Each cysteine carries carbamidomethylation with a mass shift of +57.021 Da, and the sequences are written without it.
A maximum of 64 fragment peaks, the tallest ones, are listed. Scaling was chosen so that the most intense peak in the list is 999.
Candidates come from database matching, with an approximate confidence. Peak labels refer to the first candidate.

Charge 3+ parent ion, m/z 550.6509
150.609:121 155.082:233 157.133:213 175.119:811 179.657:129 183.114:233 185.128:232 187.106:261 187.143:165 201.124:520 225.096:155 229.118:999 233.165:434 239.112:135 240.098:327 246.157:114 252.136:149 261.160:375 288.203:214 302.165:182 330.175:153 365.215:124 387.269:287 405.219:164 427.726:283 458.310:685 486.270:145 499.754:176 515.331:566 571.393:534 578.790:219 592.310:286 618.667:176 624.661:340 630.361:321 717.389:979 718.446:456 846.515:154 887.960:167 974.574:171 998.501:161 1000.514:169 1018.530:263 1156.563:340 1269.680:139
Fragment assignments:
* 175.119 = y1
* 233.165 = a2
* 261.160 = b2
* 330.175 = b3-18
* 387.269 = y3
* 458.310 = y4
* 571.393 = y5
* 846.515 = y7
* 974.574 = y8
Interpretation: LFSSLQQQFLALVR
Estimated probability: 99%
PTMs: none
Molecular formula: C77H124N20O20
Protein match: Luciferase-like monooxygenase (Rmet_5936, Q1LAN1)
Order taken from the database: L1-F2, S3-Q6, Q8-F9, L12-V13

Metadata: Species of origin: Cupriavidus metallidurans CH34. Recorded for this sample: medium: Tris-buffered mineral salt medium with sodium gluconate. Protease: trypsin. Mass spectrometer Orbitrap Exploris 480, fragmentation HCD.